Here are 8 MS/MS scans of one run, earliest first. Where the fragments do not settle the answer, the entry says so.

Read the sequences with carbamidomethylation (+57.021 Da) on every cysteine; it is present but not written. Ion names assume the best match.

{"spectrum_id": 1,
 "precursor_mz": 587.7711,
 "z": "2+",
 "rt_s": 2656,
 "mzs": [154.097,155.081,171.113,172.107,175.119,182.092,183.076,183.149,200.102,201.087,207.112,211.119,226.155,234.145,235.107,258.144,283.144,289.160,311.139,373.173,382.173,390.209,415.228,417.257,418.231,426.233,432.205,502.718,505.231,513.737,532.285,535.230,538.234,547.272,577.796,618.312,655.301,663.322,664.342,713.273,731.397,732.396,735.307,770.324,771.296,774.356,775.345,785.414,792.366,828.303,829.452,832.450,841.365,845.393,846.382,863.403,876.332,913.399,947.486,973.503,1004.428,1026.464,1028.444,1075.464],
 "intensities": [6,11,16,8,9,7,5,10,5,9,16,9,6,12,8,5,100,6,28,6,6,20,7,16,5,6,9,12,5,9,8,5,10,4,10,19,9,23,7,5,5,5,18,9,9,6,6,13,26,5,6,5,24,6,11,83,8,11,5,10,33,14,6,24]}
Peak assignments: b2+ at 171.113 | y2+ at 234.145 | int GIS at 258.144 | y9++ at 502.718 | y10++ at 538.234 | y6+ at 655.301 | y7+ at 770.324 | b7+ at 771.296 | y8+ at 841.365 | y9+ at 1004.428 | y10+ at 1075.464
Top candidate: VAYADNDGISK + a sodium ion in place of a proton (+21.982 Da) (site open) (confidence 90%)
Another precursor seems to contribute: FYAEMDRNK/2 at m/z 587.27, with b2+ at 311.139 | b3+ at 382.173 | y3+ at 417.257 | y4+ at 532.285 | y5+ at 663.322 | y6+ at 792.366 | y7+ at 863.403 | y8+ at 1026.464

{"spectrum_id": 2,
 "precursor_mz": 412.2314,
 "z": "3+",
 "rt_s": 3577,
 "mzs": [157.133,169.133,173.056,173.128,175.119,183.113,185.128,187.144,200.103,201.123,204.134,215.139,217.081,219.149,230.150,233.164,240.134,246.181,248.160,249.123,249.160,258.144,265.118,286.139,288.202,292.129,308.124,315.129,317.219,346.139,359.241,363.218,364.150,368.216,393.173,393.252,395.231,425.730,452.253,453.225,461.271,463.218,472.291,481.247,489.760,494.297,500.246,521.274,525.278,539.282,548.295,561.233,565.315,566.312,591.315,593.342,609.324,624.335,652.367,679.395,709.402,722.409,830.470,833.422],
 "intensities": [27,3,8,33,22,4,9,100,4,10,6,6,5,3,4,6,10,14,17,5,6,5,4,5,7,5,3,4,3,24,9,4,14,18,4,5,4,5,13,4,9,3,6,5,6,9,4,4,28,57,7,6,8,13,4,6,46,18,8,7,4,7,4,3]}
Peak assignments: a2+ at 157.133 | y1+ at 175.119 | b2+ at 185.128 | y6++ at 368.216 | y7++ at 425.730 | y8++ at 489.760 | b10-H2O++ at 521.274 | y9++ at 525.278 | y4-NH3+ at 548.295 | y4+ at 565.315 | y7-NH3+ at 833.422
Top candidate: ALAQDAVSFRR picked at isotope +1 (confidence 99%)

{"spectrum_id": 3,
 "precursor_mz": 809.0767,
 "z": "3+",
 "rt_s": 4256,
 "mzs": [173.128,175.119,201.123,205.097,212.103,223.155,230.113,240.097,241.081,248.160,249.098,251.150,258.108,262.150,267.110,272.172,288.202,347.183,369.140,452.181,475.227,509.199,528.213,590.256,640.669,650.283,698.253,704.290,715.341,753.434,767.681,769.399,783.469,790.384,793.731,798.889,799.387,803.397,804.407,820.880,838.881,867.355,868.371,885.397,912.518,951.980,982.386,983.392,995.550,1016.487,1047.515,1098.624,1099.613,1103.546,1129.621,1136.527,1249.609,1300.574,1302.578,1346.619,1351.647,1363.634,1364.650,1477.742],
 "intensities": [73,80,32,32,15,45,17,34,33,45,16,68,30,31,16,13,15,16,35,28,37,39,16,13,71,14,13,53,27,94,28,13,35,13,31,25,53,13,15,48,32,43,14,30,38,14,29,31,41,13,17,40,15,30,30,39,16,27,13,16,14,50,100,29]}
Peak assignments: a2+ at 173.128 | y1+ at 175.119 | b2+ at 201.123 | y14++ at 769.399 | y7+ at 783.469 | b15++ at 820.880 | b16++ at 885.397 | y17-NH3++ at 951.980 | y9+ at 995.550 | y20-NH3++ at 1103.546
Top candidate: TVSSEPREEGAERPDELPLVGR picked at isotope +2 (confidence 90%)

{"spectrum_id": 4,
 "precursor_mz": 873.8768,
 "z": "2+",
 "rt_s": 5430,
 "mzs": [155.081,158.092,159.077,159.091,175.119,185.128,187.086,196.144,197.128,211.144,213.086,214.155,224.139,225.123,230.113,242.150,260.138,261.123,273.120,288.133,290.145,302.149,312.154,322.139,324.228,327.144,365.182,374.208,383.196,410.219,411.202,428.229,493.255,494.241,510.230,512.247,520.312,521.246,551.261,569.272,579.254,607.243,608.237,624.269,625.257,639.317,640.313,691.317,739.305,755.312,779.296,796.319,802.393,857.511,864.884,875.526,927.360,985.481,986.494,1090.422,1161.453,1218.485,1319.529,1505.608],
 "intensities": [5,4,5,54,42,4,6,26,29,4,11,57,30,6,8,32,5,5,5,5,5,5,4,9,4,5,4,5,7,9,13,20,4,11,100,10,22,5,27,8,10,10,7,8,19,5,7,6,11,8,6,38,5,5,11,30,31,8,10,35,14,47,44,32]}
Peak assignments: y1-NH3+ at 158.092 | int TG at 159.077 | W immonium at 159.091 | y1+ at 175.119 | a2+ at 214.155 | b2-H2O+ at 224.139 | b2-NH3+ at 225.123 | int TGA at 230.113 | b2+ at 242.150 | int WT-CO at 260.138 | y2-NH3+ at 273.120 | int WT at 288.133 | y2+ at 290.145 | b3-H2O+ at 410.219 | b3-NH3+ at 411.202 | b3+ at 428.229 | y4+ at 510.230 | b4-NH3+ at 512.247 | b5-NH3+ at 569.272 | y5-H2O+ at 607.243 | y5+ at 625.257 | b6-H2O+ at 639.317 | b6-NH3+ at 640.313 | y6+ at 739.305 | y7-NH3+ at 779.296 | y7+ at 796.319 | b7-H2O+ at 802.393 | y8+ at 927.360 | y9+ at 1090.422 | y10+ at 1161.453 | y11+ at 1218.485 | y12+ at 1319.529 | y13+ at 1505.608
Top candidate: QLWTGAYMGNN(deam)GYDR (confidence 98%)

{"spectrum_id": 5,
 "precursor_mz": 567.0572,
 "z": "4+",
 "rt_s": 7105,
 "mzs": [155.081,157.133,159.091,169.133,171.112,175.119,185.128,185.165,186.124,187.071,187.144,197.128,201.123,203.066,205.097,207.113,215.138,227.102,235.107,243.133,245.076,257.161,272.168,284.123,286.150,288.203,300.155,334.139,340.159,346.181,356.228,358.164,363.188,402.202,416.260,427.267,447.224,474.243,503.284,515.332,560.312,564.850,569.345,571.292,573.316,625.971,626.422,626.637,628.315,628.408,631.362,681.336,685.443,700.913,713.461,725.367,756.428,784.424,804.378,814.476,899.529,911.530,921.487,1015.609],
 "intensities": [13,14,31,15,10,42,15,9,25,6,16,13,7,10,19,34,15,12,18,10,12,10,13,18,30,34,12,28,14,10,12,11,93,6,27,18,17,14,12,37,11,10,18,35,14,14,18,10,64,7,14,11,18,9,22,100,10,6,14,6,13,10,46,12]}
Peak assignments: int PG at 155.081 | int LA-CO at 157.133 | int VP-CO at 169.133 | y1+ at 175.119 | int LA at 185.128 | int GK at 186.124 | int GE at 187.071 | int VP at 197.128 | b2+ at 205.097 | int EL-CO at 215.138 | int EL at 243.133 | int DE at 245.076 | int AGK at 257.161 | y5++ at 286.150 | int GEL at 300.155 | b3+ at 334.139 | int PQN at 340.159 | y3+ at 346.181 | int AGKV at 356.228 | y7++ at 363.188 | b4+ at 447.224 | y4+ at 474.243 | b5+ at 560.312 | y5+ at 571.292 | y6+ at 628.315 | y7+ at 725.367 | b7+ at 804.378 | y9+ at 921.487
Top candidate: FGELLDELAAGKVPVPGPQNGR picked at isotope +1 (confidence 99%)

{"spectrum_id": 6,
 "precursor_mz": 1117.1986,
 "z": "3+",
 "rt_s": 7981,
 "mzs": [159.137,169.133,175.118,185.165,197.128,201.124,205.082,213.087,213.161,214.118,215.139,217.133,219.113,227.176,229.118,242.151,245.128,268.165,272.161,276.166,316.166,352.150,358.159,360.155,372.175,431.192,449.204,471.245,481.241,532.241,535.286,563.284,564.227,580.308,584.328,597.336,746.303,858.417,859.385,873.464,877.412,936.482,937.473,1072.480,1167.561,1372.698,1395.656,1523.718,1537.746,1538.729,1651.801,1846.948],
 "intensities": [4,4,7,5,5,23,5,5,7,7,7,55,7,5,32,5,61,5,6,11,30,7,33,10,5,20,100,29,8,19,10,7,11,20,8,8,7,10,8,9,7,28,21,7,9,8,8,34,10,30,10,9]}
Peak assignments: a2+ at 201.124 | y2+ at 205.082 | b2+ at 229.118 | int PVA at 268.165 | int PFA at 316.166 | y3+ at 352.150 | b3+ at 358.159 | int DPF at 360.155 | int EEL at 372.175 | y4-H2O+ at 431.192 | y4+ at 449.204 | b4+ at 471.245 | y5+ at 564.227 | b5+ at 584.328 | b7+ at 859.385
Top candidate: VEELIDCPVAMVSTSPEREDTILVTDPFAD picked at isotope +1 (confidence 90%)

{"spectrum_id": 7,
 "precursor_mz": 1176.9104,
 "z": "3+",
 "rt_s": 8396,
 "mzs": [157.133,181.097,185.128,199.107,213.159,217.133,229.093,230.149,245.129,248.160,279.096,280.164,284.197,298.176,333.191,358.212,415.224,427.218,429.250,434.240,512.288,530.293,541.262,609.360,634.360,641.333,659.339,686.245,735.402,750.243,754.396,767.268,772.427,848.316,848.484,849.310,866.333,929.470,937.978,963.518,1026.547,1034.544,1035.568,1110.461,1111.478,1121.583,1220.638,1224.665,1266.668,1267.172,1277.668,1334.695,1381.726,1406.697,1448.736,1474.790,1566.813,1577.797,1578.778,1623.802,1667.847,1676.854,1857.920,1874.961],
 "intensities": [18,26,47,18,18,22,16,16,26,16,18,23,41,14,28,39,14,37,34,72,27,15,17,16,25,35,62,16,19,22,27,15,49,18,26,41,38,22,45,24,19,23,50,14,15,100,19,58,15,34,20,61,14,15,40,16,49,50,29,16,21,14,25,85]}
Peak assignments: int LA-CO at 157.133 | int PT-H2O at 181.097 | int LA at 185.128 | int PT at 199.107 | int NGG at 229.093 | b2+ at 279.096 | int PTV-H2O at 280.164 | int PTV at 298.176 | y2+ at 333.191 | int PTVE at 427.218 | y3+ at 434.240 | y4-NH3+ at 530.293 | int PTVEN at 541.262 | y5+ at 634.360 | y13-NH3++ at 659.339 | y6+ at 735.402 | b7-NH3+ at 750.243 | b7+ at 767.268 | b8-H2O+ at 848.316 | y7+ at 848.484 | b8-NH3+ at 849.310 | b8+ at 866.333 | y18-NH3++ at 929.470 | y18++ at 937.978 | y8+ at 963.518 | y9+ at 1034.544 | y10+ at 1121.583 | y11+ at 1220.638 | y24-NH3++ at 1266.668 | y24-NH3++ iso1 at 1267.172 | y12+ at 1277.668 | y13+ at 1334.695 | y14+ at 1448.736 | y15+ at 1577.797 | y16+ at 1676.854 | y18-NH3+ at 1857.920 | y18+ at 1874.961
Top candidate: YDENGGMVP(ox)FLATEIPTVENGGVSADLTSITWK picked at isotope +1 (confidence 90%)

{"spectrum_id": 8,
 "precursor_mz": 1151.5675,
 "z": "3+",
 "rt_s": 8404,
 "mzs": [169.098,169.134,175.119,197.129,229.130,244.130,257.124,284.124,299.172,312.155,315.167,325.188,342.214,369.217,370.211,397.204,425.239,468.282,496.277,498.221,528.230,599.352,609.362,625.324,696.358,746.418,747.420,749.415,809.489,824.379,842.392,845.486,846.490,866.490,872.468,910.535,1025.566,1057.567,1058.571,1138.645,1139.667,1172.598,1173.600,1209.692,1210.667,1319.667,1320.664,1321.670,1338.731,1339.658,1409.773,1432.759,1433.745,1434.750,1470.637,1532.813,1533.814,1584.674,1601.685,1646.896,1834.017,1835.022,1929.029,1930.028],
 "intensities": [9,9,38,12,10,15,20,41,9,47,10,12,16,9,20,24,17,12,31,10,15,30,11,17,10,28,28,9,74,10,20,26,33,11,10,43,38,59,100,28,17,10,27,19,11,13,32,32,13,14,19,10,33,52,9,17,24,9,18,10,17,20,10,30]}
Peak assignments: y1+ at 175.119 | b3+ at 244.130 | int PVD at 312.155 | b4+ at 315.167 | int PVDI at 425.239 | int PVDIA at 496.277 | int PAEAE at 498.221 | int PTEAE at 528.230 | y5+ at 599.352 | int PVDIAE at 625.324 | y7+ at 809.489 | b9-H2O+ at 824.379 | b9+ at 842.392 | y8+ at 910.535 | y9+ at 1025.566 | y10+ at 1138.645 | y11+ at 1209.692 | y12+ at 1338.731 | y13+ at 1409.773 | b15+ at 1470.637 | y17+ at 1834.017 | y17+ iso1 at 1835.022
Top candidate: TAAAPTEAEPAEAEMM(ox)PVDIAEALDTPLPEVVR picked at isotope +2 (confidence 70%); else TAAAPTEAEPAEAEM(ox)MPVDIAEALDTPLPEVVR picked at isotope +2 (confidence 15%)
Too few site-determining ions to place the modification firmly.

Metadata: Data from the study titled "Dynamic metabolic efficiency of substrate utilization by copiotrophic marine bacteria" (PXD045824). Organisms in this study: Alteromonas macleodii and Ruegeria pomeroyi DSS-3. Sample details: strain: DSS-3; material: cells; medium: acetate. Protease: trypsin. Acquisition instrument: Orbitrap Fusion.